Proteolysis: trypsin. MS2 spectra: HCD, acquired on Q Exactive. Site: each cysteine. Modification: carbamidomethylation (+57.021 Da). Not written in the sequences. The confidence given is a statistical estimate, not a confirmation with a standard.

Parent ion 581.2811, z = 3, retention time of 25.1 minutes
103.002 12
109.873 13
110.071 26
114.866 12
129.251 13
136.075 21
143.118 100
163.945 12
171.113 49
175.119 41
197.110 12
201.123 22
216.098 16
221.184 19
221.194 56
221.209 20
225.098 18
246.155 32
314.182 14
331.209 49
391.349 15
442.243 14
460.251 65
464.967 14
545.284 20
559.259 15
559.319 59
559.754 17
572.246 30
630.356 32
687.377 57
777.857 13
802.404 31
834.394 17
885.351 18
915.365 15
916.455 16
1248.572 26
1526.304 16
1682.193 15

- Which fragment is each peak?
  175.119 [y1+ +R]; 331.209 [y3+ +GV]; 460.251 [y4+ +E]; 559.319 [y5+ +V]; 630.356 [y6+ +A]; 687.377 [y7+ +G]; 802.404 [y8+ +D]; 916.455 [y9+ +N]; 1248.572 [y12+ +TCA]; 171.113 [b2+ +AV]; 314.182 [y3-NH3+]; 442.243 [y4-H2O+]; 777.857 [y15-NH3++]; 143.118 [a2+]; 225.098 [SH internal]; 110.071 [imm H]

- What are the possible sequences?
  AVVSHTCANDGAVEGVR (confidence 0.99)

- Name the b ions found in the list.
  b2.

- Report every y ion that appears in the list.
  y1, y3, y4, y5, y6, y7, y8, y9 and y12.

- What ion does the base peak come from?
  m/z 143.118 is labelled a2+, which refers to the first 2 residues (AV), charge 1+, minus CO.